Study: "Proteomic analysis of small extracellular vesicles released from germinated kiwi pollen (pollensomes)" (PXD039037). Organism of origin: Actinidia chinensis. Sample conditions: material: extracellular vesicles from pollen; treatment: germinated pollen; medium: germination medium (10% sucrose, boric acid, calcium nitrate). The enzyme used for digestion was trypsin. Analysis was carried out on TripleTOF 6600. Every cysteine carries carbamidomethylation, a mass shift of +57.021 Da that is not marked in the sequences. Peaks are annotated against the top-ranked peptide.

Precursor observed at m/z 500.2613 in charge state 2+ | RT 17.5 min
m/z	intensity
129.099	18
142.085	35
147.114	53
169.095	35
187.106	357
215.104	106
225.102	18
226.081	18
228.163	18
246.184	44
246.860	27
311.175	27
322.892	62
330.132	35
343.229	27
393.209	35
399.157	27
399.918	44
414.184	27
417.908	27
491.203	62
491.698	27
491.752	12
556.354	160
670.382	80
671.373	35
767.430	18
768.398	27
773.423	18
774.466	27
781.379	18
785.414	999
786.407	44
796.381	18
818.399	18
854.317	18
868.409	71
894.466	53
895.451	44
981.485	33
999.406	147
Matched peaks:
147.11 → y1
187.11 → a2
215.10 → b2
246.18 → y2
311.18 → int. PNV
330.13 → b3
393.21 → y7++
491.75 → parent-NH3++
556.35 → y5
670.38 → y6
768.40 → y7-NH3
785.41 → y7
Match: DVDNPNVVK
Chance of being right: 0.98
Theoretical neutral mass: 998.5033 Da
Precursor error: +4.8 ppm
Share of listed intensity explained: 65%
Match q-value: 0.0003
Observed mass: 998.508 Da